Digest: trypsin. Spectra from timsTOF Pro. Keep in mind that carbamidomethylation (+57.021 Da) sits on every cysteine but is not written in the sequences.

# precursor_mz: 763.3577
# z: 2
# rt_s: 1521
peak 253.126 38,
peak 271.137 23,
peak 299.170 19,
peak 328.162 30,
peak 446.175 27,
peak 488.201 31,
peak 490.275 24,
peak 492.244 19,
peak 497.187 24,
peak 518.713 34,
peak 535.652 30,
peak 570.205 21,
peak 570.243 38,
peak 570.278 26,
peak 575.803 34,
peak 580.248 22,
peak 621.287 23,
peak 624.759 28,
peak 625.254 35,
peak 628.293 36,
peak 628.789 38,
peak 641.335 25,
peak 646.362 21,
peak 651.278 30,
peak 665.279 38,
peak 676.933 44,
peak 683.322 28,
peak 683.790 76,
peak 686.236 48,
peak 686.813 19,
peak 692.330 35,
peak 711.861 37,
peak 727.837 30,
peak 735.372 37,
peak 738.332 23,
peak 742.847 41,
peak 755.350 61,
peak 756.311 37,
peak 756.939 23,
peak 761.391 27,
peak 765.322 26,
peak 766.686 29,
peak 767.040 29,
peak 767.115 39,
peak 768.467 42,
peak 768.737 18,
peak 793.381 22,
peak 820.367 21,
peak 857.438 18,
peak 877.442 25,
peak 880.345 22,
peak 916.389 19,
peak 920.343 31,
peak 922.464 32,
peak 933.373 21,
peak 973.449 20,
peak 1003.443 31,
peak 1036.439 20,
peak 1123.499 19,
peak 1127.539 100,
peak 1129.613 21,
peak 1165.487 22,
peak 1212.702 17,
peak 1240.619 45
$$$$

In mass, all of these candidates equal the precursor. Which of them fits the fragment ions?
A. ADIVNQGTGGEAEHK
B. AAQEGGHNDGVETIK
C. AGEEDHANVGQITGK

B: AAQEGGHNDGVETIK.

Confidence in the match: confident
Annotated peaks:
* 253.126 = b3-H2O
* 271.137 = b3
* 490.275 = y4
* 497.187 = b6-NH3
* 518.713 = b11++
* 624.759 = b13-H2O++
* 625.254 = b13-NH3++
* 628.293 = y12++
* 628.789 = y12++ 13C
* 646.362 = y6
* 651.278 = b7
* 683.322 = y13-H2O++
* 692.330 = y13++
* 727.837 = y14++
* 761.391 = y7
* 765.322 = b8
* 857.438 = y8-H2O
* 880.345 = b9
* 920.343 = b10-NH3
* 1036.439 = b11
* 1165.487 = b12